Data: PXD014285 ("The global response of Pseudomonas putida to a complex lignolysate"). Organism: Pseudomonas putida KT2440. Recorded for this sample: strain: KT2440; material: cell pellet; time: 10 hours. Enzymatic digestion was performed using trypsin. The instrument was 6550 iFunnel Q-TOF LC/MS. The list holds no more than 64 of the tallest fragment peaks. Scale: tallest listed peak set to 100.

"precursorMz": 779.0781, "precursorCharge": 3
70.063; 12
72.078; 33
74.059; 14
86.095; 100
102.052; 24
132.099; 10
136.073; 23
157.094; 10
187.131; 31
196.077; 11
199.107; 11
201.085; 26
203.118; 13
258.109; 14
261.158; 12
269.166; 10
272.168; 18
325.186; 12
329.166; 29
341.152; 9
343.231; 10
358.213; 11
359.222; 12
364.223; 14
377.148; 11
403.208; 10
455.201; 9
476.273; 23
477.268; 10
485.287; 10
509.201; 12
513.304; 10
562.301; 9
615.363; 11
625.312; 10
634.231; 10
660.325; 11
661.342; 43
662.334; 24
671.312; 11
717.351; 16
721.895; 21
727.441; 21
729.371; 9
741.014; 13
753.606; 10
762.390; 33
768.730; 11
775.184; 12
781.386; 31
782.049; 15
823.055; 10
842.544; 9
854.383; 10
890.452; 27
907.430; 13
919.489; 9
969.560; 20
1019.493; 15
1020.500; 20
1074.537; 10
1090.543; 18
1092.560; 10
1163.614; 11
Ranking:
1. ITQSALILEYLAEQTGQFGPR (0.90)
Modified residues: none; Molecular formula: C105H167N27O33; Calculated mass: 2334.2220 Da; Precursor error: -4.1 ppm; Share of listed intensity explained: 32%; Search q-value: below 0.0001; Protein's organism: Pseudomonas putida; Observed mass: 2334.212 Da
Ion assignments: y2+ at 272.168, y6+ at 661.342, y7+ at 762.390, y8+ at 890.452, y9+ at 1019.493, y10+ at 1090.543, b7+ at 727.441, b9+ at 969.560, b3-H2O+ at 325.186, Imm-P at 70.063, Imm-L/I at 86.095, Imm-Y at 136.073